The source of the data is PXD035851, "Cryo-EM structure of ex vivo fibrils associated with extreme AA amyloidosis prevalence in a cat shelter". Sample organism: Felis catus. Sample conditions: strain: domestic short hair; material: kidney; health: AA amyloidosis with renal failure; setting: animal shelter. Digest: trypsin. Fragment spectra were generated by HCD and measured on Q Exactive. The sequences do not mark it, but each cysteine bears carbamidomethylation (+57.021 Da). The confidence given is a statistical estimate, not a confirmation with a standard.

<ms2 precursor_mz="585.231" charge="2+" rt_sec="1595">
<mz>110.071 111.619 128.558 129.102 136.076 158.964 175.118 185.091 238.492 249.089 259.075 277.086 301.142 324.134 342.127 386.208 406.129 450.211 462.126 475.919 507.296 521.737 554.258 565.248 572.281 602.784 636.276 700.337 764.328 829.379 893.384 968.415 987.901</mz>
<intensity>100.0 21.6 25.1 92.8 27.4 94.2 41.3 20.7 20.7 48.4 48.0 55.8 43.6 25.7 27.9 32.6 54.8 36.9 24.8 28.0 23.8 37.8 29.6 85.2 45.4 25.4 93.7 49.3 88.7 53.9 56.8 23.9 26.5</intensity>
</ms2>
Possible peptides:
1. M(ox)EEQADQM(ox)R, 99%
Modifications: oxidation on M1 and oxidation on M8 | Calculated monoisotopic mass: 1168.4489 Da | Residues the ladder does not order: M1-E2, Q7-M8
Marked peaks: 175.118 [y1] | 249.089 [a2] | 259.075 [b2-H2O] | 277.086 [b2] | 342.127 [b3-CH4SO] | 406.129 [b3] | 450.211 [y3] | 565.248 [y4] | 572.281 [y5-CH4SO] | 636.276 [y5] | 700.337 [y6-CH4SO] | 764.328 [y6] | 829.379 [y7-CH4SO] | 893.384 [y7]